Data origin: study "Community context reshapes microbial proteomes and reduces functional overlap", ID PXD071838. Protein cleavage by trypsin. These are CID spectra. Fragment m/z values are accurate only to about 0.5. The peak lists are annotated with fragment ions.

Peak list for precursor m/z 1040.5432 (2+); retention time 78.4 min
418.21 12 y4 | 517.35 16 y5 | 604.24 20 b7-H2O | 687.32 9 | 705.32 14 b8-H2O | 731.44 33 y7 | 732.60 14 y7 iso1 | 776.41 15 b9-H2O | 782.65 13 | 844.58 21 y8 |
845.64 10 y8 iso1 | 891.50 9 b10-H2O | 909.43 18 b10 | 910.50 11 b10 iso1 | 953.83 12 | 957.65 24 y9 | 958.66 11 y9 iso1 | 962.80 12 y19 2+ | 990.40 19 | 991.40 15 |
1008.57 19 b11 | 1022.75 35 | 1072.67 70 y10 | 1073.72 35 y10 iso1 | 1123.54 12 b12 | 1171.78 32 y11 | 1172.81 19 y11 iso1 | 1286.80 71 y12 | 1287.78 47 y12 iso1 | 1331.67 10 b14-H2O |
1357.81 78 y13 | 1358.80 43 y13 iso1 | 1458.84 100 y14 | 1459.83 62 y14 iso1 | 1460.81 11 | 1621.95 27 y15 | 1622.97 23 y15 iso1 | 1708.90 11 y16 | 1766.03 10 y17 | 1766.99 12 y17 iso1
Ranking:
- VGSAGSYTADVDLLDVVLASK | 99%
Modified residues: none
Chemical formula: C91H150N22O33
Mass error: -0.8 ppm
Explained intensity: 89%
Bond coverage: 14 of 20